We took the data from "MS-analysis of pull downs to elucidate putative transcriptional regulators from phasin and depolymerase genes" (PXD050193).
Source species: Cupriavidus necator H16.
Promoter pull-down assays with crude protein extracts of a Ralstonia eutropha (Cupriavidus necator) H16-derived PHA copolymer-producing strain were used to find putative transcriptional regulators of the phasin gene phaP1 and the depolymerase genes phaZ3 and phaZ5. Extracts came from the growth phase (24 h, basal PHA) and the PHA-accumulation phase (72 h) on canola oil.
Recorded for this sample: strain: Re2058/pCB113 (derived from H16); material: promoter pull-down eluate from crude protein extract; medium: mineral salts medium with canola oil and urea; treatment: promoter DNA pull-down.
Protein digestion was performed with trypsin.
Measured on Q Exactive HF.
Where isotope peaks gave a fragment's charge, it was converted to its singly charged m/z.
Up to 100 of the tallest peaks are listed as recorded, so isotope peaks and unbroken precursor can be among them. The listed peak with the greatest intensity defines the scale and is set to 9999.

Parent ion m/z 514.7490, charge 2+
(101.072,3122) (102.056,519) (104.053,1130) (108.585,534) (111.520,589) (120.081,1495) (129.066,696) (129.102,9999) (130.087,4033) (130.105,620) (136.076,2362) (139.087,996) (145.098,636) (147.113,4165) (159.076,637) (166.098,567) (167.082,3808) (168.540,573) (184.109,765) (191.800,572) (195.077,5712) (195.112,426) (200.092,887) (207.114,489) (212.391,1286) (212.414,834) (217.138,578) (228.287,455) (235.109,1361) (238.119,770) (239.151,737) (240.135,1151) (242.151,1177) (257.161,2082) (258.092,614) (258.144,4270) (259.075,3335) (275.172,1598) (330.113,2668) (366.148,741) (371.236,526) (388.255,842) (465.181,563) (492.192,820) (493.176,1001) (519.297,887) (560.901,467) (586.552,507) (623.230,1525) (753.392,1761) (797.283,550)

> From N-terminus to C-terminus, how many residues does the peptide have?
A total of 8 residues.

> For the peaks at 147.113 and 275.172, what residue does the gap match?
Between the peaks lies a gap of 128.059, matching glutamine (Q), for which the residue mass is 128.059.

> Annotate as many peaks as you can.
147.113 y1 +K; 275.172 y2 +Q; 388.255 y3 +I; 519.297 y4 +M; 753.392 y6 +AY; 129.102 y1-18; 130.087 y1-17; 257.161 y2-18; 258.144 y2-17; 258.092 b2-18; 259.075 b2-17; 330.113 b3-17; 492.192 b4-18; 493.176 b4-17; 623.230 b5-18; 101.072 a1; 207.114 internal AY-28; 235.109 internal AY; 242.151 internal IQ; 366.148 internal AYM; 104.053 imm M; 136.076 imm Y; 130.105 y1-18+i

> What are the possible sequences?
QM[Oxidation]AYMIQK
Confidence: 99%
Also possible: none